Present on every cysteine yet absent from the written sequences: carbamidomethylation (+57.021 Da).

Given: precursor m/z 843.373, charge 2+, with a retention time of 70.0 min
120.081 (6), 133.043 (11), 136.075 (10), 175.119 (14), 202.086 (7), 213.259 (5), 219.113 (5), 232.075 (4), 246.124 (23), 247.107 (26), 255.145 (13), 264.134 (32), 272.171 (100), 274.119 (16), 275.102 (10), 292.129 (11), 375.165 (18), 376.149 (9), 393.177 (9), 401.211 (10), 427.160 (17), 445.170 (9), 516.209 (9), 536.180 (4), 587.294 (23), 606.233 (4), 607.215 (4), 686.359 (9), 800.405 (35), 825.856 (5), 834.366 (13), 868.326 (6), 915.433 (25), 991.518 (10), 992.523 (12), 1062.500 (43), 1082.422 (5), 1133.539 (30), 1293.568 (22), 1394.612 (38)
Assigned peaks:
mz,ion
175.119,y(1)
272.171,y(2)
401.211,y(3)
587.294,y(4)
686.359,y(5)
800.405,y(6)
915.433,y(7)
1062.500,y(8)
1133.539,y(9)
1293.568,y(10)
1394.612,y(11)
292.129,b(2)
393.177,b(3)
255.145,y(2)-NH3
274.119,b(2)-H2O
275.102,b(2)-NH3
375.165,b(3)-H2O
376.149,b(3)-NH3
536.180,b(4)-NH3
606.233,b(5)-H2O
607.215,b(5)-NH3
868.326,b(7)-H2O
1082.422,b(9)-NH3
264.134,a(2)
834.366,p-H2O++
219.113,internal-AF
232.075,internal-CA
120.081,imm(F)
133.043,imm(C(cam))
136.075,imm(Y)
ID: QYTCAFDNVWEPR - 0.99
Modifications: only the fixed ones
Calculated monoisotopic mass: 1684.7304 Da
Explained intensity: 82%
Backbone bonds with an ion: 11 of 12
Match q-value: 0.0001
Measured neutral mass: 1684.731 Da
Stretches of unproven order: Q1-Y2

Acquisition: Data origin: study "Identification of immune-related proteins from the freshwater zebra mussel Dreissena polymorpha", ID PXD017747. The sample is from Dreissena polymorpha. Enzymatic digestion was performed using trypsin. Spectra from Q Exactive HF.